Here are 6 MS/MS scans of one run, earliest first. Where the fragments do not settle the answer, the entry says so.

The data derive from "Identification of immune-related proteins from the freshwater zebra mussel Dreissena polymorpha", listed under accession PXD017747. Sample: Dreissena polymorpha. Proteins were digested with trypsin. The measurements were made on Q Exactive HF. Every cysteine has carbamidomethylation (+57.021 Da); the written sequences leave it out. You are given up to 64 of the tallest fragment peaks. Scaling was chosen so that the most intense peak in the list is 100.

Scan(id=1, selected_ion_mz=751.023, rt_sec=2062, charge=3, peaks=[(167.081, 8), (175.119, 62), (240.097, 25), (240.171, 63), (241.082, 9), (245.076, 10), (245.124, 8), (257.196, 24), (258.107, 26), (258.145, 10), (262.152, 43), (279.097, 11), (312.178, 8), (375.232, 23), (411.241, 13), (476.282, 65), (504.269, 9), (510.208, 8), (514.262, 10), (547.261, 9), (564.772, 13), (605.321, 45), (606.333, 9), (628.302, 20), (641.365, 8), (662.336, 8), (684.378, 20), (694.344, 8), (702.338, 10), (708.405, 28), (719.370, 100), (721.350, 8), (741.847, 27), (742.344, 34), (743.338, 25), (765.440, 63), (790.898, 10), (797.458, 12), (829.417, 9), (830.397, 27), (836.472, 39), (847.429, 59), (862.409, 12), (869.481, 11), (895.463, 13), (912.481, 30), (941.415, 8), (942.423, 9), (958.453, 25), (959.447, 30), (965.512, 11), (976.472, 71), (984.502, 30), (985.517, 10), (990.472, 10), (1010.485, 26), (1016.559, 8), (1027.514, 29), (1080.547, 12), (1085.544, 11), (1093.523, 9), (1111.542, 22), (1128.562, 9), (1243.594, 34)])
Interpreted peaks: y1 175.119 | y2 262.152 | y3 375.232 | y4 476.282 | y5 605.321 | y6 719.370 | y7 847.429 | y8 976.472 | b5 684.378 | b6 797.458 | b7 912.481 | b8 1027.514 | b8^2+ 514.262 | b9 1128.562 | y2-NH3 245.124 | y6-NH3 702.338 | y7-H2O 829.417 | y7-NH3 830.397 | y8-H2O 958.453 | y8-NH3 959.447 | b7-NH3 895.463 | b8-NH3 1010.485 | b9-NH3 1111.542 | a2 257.196 | internal EQ-H2O 240.097 | internal EQ 258.107
Candidate peptides:
1. K[+43.0058]IQRDLDDTM[+15.9949]EQNETLSR - good
Order not shown by the fragments: K1-D5

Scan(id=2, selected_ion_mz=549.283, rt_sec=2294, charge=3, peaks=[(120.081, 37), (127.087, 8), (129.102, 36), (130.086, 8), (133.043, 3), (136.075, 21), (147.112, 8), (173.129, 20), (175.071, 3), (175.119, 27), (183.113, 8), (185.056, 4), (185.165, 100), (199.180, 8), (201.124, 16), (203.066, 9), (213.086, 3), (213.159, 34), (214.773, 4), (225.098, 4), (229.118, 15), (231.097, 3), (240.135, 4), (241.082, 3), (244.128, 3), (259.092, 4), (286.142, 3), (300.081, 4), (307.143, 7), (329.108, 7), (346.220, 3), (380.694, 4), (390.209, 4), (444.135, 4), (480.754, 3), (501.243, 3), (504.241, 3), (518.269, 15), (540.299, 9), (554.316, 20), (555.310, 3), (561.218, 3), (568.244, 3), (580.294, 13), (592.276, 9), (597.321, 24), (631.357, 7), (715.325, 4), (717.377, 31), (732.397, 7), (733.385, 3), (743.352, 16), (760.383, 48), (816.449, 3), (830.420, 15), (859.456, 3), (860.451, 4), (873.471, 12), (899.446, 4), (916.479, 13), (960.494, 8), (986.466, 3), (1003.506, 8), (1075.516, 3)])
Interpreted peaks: y1 175.119 | y2 346.220 | y4 540.299 | y5 597.321 | y6 760.383 | y6^2+ 380.694 | y7 859.456 | y8 916.479 | y9 1003.506 | b2 213.159 | y5-NH3 580.294 | y6-NH3 743.352 | y8-NH3 899.446 | a2 185.165 | internal DS-CO 175.071 | internal DS-H2O 185.056 | internal LD-CO 201.124 | internal DS 203.066 | internal LD 229.118 | internal SGV 244.128 | immonium Y 136.075
Candidate peptides:
1. IVLDSDSGVYGGHK[+43.0058]R - good
Order not shown by the fragments: I1-V2, L3-D6, G12-H13

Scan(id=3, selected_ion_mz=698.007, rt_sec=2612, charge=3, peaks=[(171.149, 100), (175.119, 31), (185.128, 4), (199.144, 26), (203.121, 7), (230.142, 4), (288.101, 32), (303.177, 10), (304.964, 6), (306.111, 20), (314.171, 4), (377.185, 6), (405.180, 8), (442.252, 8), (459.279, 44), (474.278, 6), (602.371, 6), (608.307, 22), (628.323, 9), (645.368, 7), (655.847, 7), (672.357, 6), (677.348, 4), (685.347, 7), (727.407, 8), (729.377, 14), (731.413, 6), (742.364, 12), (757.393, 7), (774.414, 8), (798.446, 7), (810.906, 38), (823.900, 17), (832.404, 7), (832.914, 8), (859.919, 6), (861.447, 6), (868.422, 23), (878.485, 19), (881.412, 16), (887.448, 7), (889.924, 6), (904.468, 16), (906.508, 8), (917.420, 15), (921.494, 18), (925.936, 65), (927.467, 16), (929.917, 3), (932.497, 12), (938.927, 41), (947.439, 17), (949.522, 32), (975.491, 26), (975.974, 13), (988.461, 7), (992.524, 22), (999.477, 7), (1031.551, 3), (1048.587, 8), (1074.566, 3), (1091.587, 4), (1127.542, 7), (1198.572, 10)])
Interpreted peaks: none
Candidate peptides: unassigned

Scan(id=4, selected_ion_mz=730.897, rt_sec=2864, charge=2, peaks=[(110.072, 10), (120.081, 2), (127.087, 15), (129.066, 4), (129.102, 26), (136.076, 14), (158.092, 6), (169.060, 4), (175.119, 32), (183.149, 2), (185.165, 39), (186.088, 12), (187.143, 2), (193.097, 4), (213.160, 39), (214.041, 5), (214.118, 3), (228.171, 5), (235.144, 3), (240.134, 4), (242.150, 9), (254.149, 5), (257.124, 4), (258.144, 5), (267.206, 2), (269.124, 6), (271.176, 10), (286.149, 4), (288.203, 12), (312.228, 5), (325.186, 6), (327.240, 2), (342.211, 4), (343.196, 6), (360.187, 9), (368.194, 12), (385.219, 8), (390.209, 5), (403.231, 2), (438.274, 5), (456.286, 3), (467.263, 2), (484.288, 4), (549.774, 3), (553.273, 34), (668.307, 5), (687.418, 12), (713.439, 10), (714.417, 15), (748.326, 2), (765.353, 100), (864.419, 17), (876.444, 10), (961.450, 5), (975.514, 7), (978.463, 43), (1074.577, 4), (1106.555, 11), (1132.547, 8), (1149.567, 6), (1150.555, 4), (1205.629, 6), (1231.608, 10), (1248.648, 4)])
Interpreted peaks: y1 175.119 | y4 390.209 | y5 553.273 | y6 668.307 | y7 765.353 | y8 864.419 | y9 978.463 | y10 1149.567 | b2 213.160 | b3 312.228 | y1-NH3 158.092 | y3-NH3 286.149 | y7-NH3 748.326 | y10-NH3 1132.547 | y11-NH3 1231.608 | a2 185.165 | internal AG 129.066 | internal NV 214.118 | internal VK[+43.0058] 271.176 | internal VK[+43.0058]N 385.219 | internal VK[+43.0058]NV 484.288 | immonium Y 136.076
Candidate peptides:
1. VIVK[+43.0058]NVPDYSAGR - good
Order not shown by the fragments: V1-I2, S10-G12

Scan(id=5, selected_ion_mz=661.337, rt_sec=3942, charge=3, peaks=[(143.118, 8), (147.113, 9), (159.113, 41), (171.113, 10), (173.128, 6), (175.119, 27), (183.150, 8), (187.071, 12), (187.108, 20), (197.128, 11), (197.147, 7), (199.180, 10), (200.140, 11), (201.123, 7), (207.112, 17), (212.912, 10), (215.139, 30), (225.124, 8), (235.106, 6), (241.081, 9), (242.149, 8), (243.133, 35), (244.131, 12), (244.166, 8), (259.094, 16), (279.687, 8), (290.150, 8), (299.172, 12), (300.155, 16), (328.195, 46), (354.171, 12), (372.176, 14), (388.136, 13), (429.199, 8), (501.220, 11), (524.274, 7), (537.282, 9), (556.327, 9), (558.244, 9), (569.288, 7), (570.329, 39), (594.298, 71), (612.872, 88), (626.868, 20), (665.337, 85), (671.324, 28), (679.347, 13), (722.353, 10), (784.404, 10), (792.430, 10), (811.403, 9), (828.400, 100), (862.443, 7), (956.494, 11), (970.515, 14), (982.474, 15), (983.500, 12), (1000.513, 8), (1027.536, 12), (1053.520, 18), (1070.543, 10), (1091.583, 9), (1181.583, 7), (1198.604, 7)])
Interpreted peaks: y1 175.119 | y4 537.282 | y5 594.298 | y6 665.337 | y7 828.400 | y9 1070.543 | y10 1198.604 | b2 243.133 | b3 372.176 | b4 501.220 | b6 671.324 | b7 784.404 | b9 983.500 | y8-NH3 982.474 | y9-NH3 1053.520 | y10-NH3 1181.583 | b2-H2O 225.124 | b3-H2O 354.171 | b10-NH3^2+ 569.288 | a2 215.139 | internal LG-CO 143.118 | internal LG 171.113 | internal YA-CO 207.112 | internal YA 235.106 | internal EE-H2O 241.081 | internal IQ 242.149 | internal EE 259.094 | internal GIQ 299.172 | internal ELG 300.155 | internal EEE 388.136 | internal EELG 429.199
Candidate peptides:
1. IEEELGIQAK[+43.0058]YAGTNFR - good
Order not shown by the fragments: I1-E2, L5-G6, T14-F16

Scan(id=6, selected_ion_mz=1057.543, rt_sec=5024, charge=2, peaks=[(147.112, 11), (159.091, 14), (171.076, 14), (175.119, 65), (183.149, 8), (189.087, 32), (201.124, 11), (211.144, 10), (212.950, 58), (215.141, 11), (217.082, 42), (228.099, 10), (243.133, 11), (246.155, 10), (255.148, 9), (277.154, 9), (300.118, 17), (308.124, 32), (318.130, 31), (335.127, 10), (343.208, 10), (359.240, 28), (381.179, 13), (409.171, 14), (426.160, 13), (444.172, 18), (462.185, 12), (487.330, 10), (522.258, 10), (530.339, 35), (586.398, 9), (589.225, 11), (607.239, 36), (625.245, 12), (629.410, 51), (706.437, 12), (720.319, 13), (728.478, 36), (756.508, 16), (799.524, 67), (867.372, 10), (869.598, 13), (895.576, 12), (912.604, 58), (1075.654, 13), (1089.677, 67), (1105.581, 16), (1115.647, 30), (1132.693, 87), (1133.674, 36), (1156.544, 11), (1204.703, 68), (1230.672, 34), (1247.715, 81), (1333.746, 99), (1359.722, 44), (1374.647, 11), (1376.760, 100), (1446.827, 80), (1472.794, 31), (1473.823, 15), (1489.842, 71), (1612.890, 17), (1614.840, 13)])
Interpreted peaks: y1 175.119 | y2 246.155 | y3 359.240 | y4 530.339 | y5 629.410 | y6 728.478 | y7 799.524 | y8 912.604 | y9 1075.654 | y10 1132.693 | y11 1247.715 | y12 1376.760 | y13 1489.842 | b2 217.082 | b3 318.130 | b5 462.185 | b6 625.245 | b8 867.372 | y8-NH3 895.576 | y10-NH3 1115.647 | y11-NH3 1230.672 | y12-NH3 1359.722 | y13-NH3 1472.794 | b3-H2O 300.118 | b5-H2O 444.172 | b6-H2O 607.239 | b7-H2O 720.319 | a2 189.087 | internal LE-CO 215.141 | internal LE 243.133 | internal YL 277.154 | internal SGY 308.124 | internal TSGY 409.171
Candidate peptides:
1. SETSGYLEDGYLAVVK[+43.0058]LAR - good
Order not shown by the fragments: S1-E2, S4-G5